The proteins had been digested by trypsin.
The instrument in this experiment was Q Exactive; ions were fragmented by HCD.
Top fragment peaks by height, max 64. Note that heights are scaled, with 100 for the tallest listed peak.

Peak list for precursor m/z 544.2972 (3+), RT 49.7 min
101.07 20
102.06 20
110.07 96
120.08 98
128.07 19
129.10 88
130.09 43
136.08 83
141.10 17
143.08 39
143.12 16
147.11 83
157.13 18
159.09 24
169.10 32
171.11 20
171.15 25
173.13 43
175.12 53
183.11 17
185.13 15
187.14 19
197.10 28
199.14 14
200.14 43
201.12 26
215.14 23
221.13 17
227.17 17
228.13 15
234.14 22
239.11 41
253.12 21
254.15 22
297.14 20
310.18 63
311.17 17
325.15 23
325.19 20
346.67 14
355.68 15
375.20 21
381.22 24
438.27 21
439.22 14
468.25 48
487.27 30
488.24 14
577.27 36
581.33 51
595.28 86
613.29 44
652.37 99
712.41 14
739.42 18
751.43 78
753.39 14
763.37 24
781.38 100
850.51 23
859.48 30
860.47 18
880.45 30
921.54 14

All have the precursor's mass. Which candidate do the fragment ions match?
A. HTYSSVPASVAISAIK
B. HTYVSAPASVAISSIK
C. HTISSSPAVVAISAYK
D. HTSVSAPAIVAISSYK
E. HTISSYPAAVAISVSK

Candidate C, HTISSSPAVVAISAYK.

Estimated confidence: 99%
Peaks accounted for:
* 110.07 = H immonium
* 129.10 = y1-H2O
* 130.09 = y1-NH3
* 136.08 = Y immonium
* 141.10 = int PA-CO
* 143.12 = int AV-CO
* 147.11 = y1
* 157.13 = int AI-CO
* 169.10 = int PA
* 171.11 = int AV
* 171.15 = int VV-CO
* 173.13 = int IS-CO
* 183.11 = int IS-H2O
* 185.13 = int AI
* 187.14 = int TI-CO
* 199.14 = int VV
* 201.12 = int IS
* 215.14 = int TI
* 239.11 = b2
* 310.18 = y2
* 346.67 = b7-H2O²⁺
* 355.68 = b7²⁺
* 381.22 = y3
* 438.27 = int PAVVA
* 468.25 = y4
* 581.33 = y5
* 595.28 = b6-H2O
* 613.29 = b6
* 652.37 = y6
* 751.43 = y7
* 753.39 = a8
* 763.37 = b8-H2O
* 781.38 = b8
* 850.51 = y8
* 880.45 = b9
* 921.54 = y9